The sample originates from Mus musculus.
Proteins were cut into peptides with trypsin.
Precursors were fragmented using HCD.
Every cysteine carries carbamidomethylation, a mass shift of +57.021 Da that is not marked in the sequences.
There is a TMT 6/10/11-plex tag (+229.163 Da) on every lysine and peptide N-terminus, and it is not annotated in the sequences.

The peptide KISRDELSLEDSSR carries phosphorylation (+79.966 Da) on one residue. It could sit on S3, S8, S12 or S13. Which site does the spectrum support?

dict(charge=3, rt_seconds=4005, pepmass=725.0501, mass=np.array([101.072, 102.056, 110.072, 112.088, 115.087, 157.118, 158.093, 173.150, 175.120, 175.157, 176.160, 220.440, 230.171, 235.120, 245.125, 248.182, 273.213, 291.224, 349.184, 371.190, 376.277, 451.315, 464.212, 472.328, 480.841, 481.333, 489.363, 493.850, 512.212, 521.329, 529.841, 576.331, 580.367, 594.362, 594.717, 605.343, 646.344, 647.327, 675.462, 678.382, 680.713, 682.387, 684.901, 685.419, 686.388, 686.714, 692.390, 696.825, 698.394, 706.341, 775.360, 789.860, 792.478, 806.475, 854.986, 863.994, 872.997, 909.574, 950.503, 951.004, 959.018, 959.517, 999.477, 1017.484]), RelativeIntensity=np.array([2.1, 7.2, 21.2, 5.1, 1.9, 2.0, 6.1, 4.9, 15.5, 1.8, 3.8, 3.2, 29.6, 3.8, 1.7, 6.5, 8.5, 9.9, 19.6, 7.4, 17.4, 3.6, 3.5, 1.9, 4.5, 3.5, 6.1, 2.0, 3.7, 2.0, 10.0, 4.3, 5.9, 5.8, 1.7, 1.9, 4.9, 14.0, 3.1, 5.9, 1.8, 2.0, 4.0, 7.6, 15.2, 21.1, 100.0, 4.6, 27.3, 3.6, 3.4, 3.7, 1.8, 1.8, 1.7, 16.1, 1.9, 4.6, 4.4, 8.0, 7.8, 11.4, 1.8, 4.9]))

With the modification on S8 there is a fit to y3 at 349.184, y4 at 464.212 and y6 at 706.341; with it on S12 there is not. It is S8, and not S3, that fits b4 2+ at 472.328, b5 2+ at 529.841 and b6 2+ at 594.362. Agreement with y3 at 349.184, y4 at 464.212 and y6 at 706.341 is found for S8 but not for S13. Modified at S8: KISRDELS[Phospho]LEDSSR.

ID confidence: almost certain
Peaks accounted for: {"Imm-E": 102.056, "Imm-R-NH3": 112.088, "y1-NH3": 158.093, "y1": 175.120, "intact tag": 230.171, "y2-NH3": 245.125, "y3": 349.184, "y4": 464.212, "b4 2+": 472.328, "b5-NH3 2+": 521.329, "b5 2+": 529.841, "b6 2+": 594.362, "b8-H3PO4 2+": 685.419, "precursor-H3PO4 3+": 692.390, "y6": 706.341, "y7-H3PO4": 775.360, "b10-H3PO4 2+": 806.475, "b11-H3PO4 2+": 863.994, "y9-H3PO4": 1017.484}